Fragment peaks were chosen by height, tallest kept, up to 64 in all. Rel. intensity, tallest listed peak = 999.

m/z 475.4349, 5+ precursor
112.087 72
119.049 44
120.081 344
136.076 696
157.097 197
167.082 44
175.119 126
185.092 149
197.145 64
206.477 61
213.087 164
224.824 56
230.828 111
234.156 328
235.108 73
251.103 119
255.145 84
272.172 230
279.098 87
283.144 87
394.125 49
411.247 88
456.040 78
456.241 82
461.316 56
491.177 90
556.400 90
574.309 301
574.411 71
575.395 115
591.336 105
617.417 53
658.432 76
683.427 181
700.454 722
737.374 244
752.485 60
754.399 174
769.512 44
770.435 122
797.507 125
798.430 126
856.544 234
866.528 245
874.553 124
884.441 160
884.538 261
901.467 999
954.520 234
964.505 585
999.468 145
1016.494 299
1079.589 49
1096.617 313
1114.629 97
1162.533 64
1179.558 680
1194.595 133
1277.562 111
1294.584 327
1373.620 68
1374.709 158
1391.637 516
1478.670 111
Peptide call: (tmtpro)-RRT(ph)PSPDYDFYYRPR, probability 0.60 / (tmtpro)-RRTPS(ph)PDYDFYYRPR, probability 0.40
These differ only in where the modification sits.
From protein: Titin (TTN, Q8WZ42)
Protein's organism: Homo sapiens
Interpreted peaks (first sequence):
m/z 112.087: imm. R-NH3
m/z 120.081: imm. F
m/z 136.076: imm. Y
m/z 157.097: int(PS-CO)
m/z 167.082: int(PS-H2O)
m/z 175.119: y1+
m/z 185.092: int(PS)
m/z 206.477: b2+++
m/z 213.087: int(PD)
m/z 251.103: int(DY-CO)
m/z 255.145: y2-NH3+
m/z 272.172: y2+
m/z 279.098: int(DY)
m/z 394.125: int(DYD)
m/z 411.247: y3-NH3+
m/z 461.316: b1+
m/z 491.177: int(PDYD)
m/z 574.309: y4-NH3+
m/z 591.336: y4+
m/z 617.417: b2+
m/z 700.454: b3-H3PO4+
m/z 737.374: y5-NH3+
m/z 754.399: y5+
m/z 770.435: a3+
m/z 797.507: b4-H3PO4+
m/z 798.430: b3+
m/z 884.441: y6-NH3+
m/z 884.538: b5-H3PO4+
m/z 901.467: y6+
m/z 964.505: b5-H2O+
m/z 999.468: y7-NH3+
m/z 1016.494: y7+
m/z 1096.617: b7-H3PO4+
m/z 1162.533: y8-NH3+
m/z 1179.558: y8+
m/z 1194.595: b7+
m/z 1277.562: y9-NH3+
m/z 1294.584: y9+
m/z 1373.620: y10-H2O+
m/z 1374.709: b9-H3PO4+
m/z 1391.637: y10+
m/z 1478.670: y11+

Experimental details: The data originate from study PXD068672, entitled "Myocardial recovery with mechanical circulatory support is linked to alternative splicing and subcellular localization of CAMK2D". The sample comes from Homo sapiens. Conditions of this sample: material: left ventricular myocardium. Cleavage enzyme: trypsin. Acquisition instrument: Q Exactive HF-X. Where isotope peaks gave a fragment's charge, it was converted to its singly charged m/z.